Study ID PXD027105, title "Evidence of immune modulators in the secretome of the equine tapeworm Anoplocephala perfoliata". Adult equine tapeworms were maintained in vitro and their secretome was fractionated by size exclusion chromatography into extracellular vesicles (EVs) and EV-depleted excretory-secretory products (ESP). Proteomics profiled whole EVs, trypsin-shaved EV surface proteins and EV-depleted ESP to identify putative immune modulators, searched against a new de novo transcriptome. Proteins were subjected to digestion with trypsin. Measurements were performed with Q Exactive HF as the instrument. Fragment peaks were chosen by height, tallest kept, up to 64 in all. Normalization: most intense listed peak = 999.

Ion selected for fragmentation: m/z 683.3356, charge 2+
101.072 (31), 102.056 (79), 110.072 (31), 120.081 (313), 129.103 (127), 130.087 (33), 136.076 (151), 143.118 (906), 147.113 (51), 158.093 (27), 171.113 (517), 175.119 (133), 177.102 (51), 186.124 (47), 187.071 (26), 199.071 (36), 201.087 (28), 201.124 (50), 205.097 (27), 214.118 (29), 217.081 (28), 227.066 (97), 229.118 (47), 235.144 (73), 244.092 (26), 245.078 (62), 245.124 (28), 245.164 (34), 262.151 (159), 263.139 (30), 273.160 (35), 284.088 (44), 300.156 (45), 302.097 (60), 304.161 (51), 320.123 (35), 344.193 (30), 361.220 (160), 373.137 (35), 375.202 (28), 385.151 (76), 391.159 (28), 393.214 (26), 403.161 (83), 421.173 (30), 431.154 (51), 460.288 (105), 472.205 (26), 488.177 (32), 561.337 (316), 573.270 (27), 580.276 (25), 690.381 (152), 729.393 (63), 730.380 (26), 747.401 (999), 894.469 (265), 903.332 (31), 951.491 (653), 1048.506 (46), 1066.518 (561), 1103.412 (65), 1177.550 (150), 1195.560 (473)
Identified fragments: imm(E) at 102.06, imm(F) at 120.08, a2 at 143.12, y1-NH3 at 158.09, b2 at 171.11, y1 at 175.12, int(GF-CO) at 177.10, int(GE) at 187.07, int(TV) at 201.12, int(GF) at 205.10, int(ED-CO) at 217.08, int(ED-H2O) at 227.07, int(VE) at 229.12, int(ED) at 245.08, y2-NH3 at 245.12, y2 at 262.15, int(EDG-H2O) at 284.09, b3 at 300.16, int(EDG) at 302.10, int(DGF) at 320.12, y3-NH3 at 344.19, y3 at 361.22, int(GFGE) at 391.16, y4 at 460.29, b5 at 472.21, y5 at 561.34, y6 at 690.38, y7-H2O at 729.39, y7-NH3 at 730.38, y7 at 747.40, y8 at 894.47, y9 at 951.49, y10-H2O at 1048.51, y10 at 1066.52, y11-H2O at 1177.55, y11 at 1195.56
Potential peptides:
1. AVEDGFGETVVSR: 99%
Precursor error: -0.4 ppm | Explained intensity: 84% | Cleavages seen: 11 of 12 | Neutral mass: 1364.657 Da | Residues the ladder does not order: A1-V2